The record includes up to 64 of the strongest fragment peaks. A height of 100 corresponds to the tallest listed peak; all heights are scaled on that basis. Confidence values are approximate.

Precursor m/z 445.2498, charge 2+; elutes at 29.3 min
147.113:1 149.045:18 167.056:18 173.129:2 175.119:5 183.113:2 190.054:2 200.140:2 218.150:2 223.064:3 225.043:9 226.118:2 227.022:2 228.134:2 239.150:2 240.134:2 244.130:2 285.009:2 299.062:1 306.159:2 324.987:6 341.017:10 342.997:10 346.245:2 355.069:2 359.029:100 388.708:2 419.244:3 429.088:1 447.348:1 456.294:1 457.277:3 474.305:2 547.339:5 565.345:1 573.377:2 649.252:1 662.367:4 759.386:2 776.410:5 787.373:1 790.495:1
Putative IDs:
1) INDKLMR	good
Chemical formula: C37H68N12O11S | Monoisotopic mass: 888.4851 Da | Backbone bonds with an ion: 6 of 6 | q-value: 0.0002 | Species: Equus caballus | Measured neutral mass: 888.485 Da
Fragment annotation: 175.119 -> y1, 200.140 -> a2, 228.134 -> b2, 306.159 -> y2, 388.708 -> y6++, 419.244 -> y3, 547.339 -> y4, 662.367 -> y5, 759.386 -> y6-NH3, 776.410 -> y6

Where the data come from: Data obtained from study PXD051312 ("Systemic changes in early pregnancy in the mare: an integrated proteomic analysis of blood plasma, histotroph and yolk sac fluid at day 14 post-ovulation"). Sample: Equus caballus. Enzyme used for proteolysis: trypsin. Dissociation method: HCD.